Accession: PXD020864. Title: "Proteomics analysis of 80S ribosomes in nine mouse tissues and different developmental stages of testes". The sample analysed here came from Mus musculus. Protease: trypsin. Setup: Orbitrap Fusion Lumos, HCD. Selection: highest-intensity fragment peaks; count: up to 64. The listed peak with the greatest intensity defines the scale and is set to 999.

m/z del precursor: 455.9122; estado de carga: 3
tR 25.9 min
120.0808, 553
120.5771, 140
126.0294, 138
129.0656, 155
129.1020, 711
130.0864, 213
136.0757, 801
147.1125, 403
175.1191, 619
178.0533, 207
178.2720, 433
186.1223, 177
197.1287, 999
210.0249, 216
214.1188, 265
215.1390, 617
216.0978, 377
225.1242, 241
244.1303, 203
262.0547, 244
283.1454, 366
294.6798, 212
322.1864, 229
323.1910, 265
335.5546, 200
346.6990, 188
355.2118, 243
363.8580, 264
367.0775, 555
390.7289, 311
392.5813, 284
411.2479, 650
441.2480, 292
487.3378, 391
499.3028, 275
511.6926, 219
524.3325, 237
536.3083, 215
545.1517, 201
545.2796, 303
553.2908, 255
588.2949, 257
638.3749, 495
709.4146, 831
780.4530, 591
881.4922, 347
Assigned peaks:
175.12	y1 +R
411.25	y3 +HV
524.33	y4 +L
638.37	y5 +N
709.41	y6 +A
355.21	y6++
780.45	y7 +A
390.73	y7++
881.49	y8 +T
441.25	y8++
346.70	y6-NH3++
553.29	y10-H2O++
225.12	b2-H2O
215.14	a2
244.13	internal TAA
Likeliest peptide: ELQNTAANLHVR (prob. 99%)
Modified residues: none
Formula: C57H96N20O19
Calculated monoisotopic mass: 1364.7161 Da
Precursor mass error: -0.9 ppm
Intensity explained: 37%
Cleavages seen: 7 of 11
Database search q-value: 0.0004
From protein: Secretory carrier-associated membrane protein 2 (Scamp2, Q9ERN0)
Location: 105-116
Measured neutral mass: 1364.715 Da
Order not shown by the fragments: E1-N4, H10-V11